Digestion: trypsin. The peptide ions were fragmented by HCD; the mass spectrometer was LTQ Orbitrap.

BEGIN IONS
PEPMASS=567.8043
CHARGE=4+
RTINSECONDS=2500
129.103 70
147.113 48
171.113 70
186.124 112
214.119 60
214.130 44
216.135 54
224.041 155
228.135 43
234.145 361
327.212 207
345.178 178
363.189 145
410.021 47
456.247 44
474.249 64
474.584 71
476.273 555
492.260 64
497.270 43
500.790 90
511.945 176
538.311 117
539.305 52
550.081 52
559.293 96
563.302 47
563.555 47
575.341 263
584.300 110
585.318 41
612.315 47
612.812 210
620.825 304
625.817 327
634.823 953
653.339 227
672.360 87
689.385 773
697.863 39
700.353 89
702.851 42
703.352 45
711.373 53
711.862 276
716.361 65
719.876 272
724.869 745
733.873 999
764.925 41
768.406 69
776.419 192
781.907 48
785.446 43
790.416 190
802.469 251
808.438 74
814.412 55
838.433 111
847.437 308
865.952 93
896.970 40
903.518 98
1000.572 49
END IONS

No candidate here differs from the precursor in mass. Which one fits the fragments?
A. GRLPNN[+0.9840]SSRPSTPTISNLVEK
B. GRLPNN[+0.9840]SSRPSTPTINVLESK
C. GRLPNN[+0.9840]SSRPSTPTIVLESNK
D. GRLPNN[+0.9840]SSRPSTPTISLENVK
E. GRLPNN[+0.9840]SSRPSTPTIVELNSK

It is B, GRLPNN[+0.9840]SSRPSTPTINVLESK. Matched b and y fragment ions: 18 for A, 24 for B, 18 for C, 18 for D and 19 for E.

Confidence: 90%
Other candidates: GRLPN[+0.9840]NSSRPSTPTINVLESK [5%]
Ions assigned under the best match:
ion	m/z
b14^2	733.873
b12^2	634.823
y6	689.385
b14-H2O^2	724.869
y4	476.273
y2	234.145
b12-H2O^2	625.817
b16^2	847.437
y5	575.341
y7	802.469
b6	653.339
b3	327.212
b15^2	790.416
y3-H2O	345.178
y3	363.189
b5	538.311
NV-CO internal	186.124
b16-H2O^2	838.433
b11^2	584.300
y8	903.518
y16^2	865.952
y9^2	500.790
y6-NH3	672.360
y15^2	808.438
y1-H2O	129.103
b9^2	492.260
NV internal	214.119
y2-H2O	216.135
y9	1000.572
y1	147.113
b15-NH3^2	781.907
precursor-H2O^4	563.302
precursor-H2O^4 13C	563.555
NVLE internal	456.247
b2	214.130
IN internal	228.135
y7-NH3	785.446
y14^2	764.925
b17^2	896.970